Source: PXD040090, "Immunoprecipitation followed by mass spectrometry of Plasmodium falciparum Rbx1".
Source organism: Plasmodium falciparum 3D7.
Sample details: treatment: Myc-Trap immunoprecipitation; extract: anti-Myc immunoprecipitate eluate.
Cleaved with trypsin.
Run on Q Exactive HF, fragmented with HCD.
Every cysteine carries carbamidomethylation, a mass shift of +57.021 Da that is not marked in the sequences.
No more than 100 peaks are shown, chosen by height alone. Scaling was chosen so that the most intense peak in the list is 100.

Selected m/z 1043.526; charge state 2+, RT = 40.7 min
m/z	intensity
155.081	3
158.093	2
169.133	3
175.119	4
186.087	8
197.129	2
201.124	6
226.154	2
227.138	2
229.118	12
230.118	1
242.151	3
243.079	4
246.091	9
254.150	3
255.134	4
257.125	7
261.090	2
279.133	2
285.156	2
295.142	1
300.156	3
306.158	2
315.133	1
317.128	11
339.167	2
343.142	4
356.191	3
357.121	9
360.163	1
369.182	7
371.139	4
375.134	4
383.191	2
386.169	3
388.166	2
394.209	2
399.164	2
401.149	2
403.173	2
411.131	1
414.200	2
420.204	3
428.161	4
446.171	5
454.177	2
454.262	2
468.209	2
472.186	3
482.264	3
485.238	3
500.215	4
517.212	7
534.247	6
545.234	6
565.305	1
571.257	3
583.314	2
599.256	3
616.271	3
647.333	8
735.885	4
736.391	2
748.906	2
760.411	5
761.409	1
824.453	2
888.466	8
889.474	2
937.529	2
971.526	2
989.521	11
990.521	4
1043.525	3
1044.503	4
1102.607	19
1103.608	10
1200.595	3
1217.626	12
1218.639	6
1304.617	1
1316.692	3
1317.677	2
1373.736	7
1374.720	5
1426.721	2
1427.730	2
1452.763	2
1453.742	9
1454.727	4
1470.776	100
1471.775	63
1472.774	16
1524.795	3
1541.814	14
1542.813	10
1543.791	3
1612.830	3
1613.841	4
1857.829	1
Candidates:
- VEMNAAPGVDLTQLLNNMR (confidence 99%)
Modifications: none
Formula: C87H148N26O29S2
Bond coverage: 17 of 18
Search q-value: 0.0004
Source protein: Keratin, type I cytoskeletal 10 (KRT10, P13645)
Residues: 304-322
Organism: Homo sapiens
Observed mass: 2085.037 Da
Specificity: one end was not made by the enzyme
Peak identities:
175.119 y1
306.158 y2
420.204 y3
534.247 y4
647.333 y5
760.411 y6
888.466 y7
989.521 y8
1102.607 y9
1217.626 y10
1316.692 y11
1373.736 y12
1470.776 y13
735.885 y13(2+)
1541.814 y14
1612.830 y15
229.118 b2
360.163 b3
545.234 b5
616.271 b6
158.093 y1-NH3
403.173 y3-NH3
517.212 y4-NH3
971.526 y8-H2O
1200.595 y10-NH3
1452.763 y13-H2O
1453.742 y13-NH3
1524.795 y14-NH3
599.256 b6-NH3
201.124 a2
1043.525 p(2+)
155.081 internal PG
186.087 internal NA
242.151 internal QL
243.079 internal EM-H2O
246.091 internal MN
254.150 internal PGV
257.125 internal NAA
261.090 internal EM
317.128 internal MNA
357.121 internal EMN-H2O
375.134 internal EMN
388.166 internal MNAA
446.171 internal EMNA
482.264 internal PGVDL
736.391 y13(2+) isotope
761.409 y6 isotope
889.474 y7 isotope
990.521 y8 isotope
1103.608 y9 isotope
1218.639 y10 isotope
1471.775 y13 isotope
1472.774 y13 2nd isotope
1542.813 y14 isotope
1613.841 y15 isotope